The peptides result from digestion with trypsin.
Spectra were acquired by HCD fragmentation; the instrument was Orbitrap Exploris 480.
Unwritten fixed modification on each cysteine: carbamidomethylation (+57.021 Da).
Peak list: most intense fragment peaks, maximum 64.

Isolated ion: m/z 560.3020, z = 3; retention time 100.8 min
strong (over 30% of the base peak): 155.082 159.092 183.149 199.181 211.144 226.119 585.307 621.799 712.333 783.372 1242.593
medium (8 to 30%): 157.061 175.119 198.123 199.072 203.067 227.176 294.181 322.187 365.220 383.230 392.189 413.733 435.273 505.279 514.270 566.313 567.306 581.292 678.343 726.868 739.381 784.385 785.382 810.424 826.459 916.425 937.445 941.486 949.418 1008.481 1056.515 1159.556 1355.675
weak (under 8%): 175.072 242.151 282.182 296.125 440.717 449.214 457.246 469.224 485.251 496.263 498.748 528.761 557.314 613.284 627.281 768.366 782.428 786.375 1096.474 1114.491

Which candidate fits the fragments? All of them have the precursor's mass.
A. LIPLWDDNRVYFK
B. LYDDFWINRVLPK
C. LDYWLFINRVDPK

A
Matching the b and y ions to the spectrum gives 13 for A, 1 for B and 1 for C.

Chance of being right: 99%
Identified fragments: a2+ at 199.181, y9+ at 1242.593, immonium W at 159.092, y9++ at 621.799, y8+ at 1056.515, y10++ at 678.343, y2+ at 294.181, b2+ at 227.176, y11++ at 726.868, y6+ at 826.459, y7+ at 941.486, internal RVYF at 566.313, y6++ at 413.733, y10+ at 1355.675, internal DNRV at 485.251, y9-NH3++ at 613.284, y8++ at 528.761, y3+ at 457.246, internal PLWDD at 627.281